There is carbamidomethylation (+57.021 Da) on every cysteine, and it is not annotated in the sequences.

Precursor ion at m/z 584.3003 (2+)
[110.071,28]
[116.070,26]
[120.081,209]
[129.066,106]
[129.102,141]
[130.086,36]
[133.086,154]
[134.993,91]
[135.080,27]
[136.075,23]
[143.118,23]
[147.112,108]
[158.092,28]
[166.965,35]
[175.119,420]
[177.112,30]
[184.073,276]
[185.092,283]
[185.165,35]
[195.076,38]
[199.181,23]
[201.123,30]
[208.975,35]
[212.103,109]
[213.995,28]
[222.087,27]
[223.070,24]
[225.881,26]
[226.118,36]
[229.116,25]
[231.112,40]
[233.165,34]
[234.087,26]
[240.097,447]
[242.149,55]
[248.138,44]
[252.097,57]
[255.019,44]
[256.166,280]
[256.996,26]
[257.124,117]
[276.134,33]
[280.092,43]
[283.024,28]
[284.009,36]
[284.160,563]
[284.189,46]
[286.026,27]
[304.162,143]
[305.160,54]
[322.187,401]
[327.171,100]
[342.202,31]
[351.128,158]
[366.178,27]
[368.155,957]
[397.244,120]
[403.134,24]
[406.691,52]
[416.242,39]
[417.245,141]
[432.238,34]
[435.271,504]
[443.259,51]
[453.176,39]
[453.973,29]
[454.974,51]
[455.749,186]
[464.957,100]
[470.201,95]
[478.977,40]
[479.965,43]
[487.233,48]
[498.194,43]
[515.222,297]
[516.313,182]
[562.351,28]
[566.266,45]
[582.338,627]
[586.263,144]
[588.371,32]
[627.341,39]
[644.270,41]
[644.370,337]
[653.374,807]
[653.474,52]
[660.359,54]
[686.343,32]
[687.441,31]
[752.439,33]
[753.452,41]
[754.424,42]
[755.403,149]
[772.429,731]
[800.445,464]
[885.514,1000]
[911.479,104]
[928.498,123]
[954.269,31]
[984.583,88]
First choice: (pyro)-QQQFAFLFGV
Probability correct: 50%
Neutral mass: 1166.586 Da
Interpreted peaks: imm F 120.081 | a2 212.103 | b2-H2O 222.087 | b2-NH3 223.070 | b2 240.097 | b3-NH3 351.128 | b3 368.155 | a4 487.233 | b4-NH3 498.194 | b4 515.222 | y5 582.338 | b5 586.263 | y6 653.374 | y7 800.445 | y8-NH3 911.479 | y8 928.498

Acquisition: Organism of origin: Homo sapiens. Fragmentation was carried out by HCD.